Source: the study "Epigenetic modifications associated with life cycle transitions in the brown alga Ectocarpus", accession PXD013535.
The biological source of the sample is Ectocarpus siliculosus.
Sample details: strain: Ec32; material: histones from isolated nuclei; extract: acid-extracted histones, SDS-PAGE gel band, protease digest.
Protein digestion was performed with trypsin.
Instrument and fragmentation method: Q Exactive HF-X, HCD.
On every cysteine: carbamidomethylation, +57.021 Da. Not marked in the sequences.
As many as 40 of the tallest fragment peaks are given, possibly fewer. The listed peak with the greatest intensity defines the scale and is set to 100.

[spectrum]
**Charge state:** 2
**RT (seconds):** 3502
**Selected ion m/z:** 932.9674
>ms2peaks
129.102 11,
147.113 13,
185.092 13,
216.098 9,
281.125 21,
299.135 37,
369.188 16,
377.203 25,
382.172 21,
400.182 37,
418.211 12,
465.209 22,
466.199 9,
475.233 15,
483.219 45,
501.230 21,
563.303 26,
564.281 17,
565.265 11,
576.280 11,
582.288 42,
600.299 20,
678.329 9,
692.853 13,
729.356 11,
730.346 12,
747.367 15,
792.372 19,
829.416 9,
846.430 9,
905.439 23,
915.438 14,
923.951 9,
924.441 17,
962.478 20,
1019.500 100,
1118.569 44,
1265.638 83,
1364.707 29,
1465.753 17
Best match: PSNTTVFVGGINDSVTEK
ID confidence: 0.99
Cleavages seen: 13 of 17
From protein: RRM domain-containing protein (Esi_0144_0071, D7FKJ7)
Location: 201-218
Neutral mass: 1863.920 Da
Peptide ends: one end was not made by the enzyme
Residues whose order the peaks leave open: P1-S2, G10-I11, S14-V15, T16-E17
Annotation:
y1-H2O 129.10
y1 147.11
b2 185.09
int. NT 216.10
b3-H2O 281.13
b3 299.14
y3 377.20
b4-H2O 382.17
b4 400.18
b5-H2O 483.22
b5 501.23
y5 563.30
b6-H2O 582.29
b6 600.30
y6 678.33
b7-H2O 729.36
b7-NH3 730.35
b7 747.37
y7 792.37
b8-NH3 829.42
b8 846.43
y9 962.48
y10 1019.50
y11 1118.57
y12 1265.64
y13 1364.71
y14 1465.75